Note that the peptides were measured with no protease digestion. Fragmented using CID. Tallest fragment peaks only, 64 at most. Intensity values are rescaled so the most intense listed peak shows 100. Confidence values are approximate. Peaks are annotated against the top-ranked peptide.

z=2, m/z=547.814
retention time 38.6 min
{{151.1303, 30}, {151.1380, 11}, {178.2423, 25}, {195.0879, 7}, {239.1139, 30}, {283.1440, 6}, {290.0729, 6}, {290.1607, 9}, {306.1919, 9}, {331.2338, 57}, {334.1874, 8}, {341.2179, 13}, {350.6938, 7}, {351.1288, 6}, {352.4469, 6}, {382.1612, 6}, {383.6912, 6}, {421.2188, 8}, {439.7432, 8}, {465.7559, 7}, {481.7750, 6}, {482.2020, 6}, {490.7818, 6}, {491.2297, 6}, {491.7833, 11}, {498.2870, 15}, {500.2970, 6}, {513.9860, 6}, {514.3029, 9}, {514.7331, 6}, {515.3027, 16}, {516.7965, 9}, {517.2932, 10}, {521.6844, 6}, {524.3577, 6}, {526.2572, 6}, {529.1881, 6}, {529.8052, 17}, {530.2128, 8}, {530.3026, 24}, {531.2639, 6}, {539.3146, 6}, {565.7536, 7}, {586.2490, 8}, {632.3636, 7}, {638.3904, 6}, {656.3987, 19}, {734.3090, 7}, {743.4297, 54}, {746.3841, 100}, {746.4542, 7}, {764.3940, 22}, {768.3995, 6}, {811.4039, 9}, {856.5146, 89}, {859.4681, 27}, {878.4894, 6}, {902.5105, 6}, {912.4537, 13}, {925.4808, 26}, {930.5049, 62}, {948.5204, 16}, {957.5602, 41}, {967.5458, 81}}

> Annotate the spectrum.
{"331.23": "y3", "656.40": "y6", "743.43": "y7", "856.51": "y8", "957.56": "y9", "239.11": "b2", "764.39": "b7", "948.52": "b9", "638.39": "y6-H2O", "334.19": "b3-H2O", "421.22": "b4-H2O", "746.38": "b7-H2O", "859.47": "b8-H2O", "930.50": "b9-H2O", "465.76": "b9-H2O 2+"}

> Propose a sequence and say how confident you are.
HTISPLDLAK
Chance of being right: 99%

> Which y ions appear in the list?
y3, y6, y7, y8 and y9.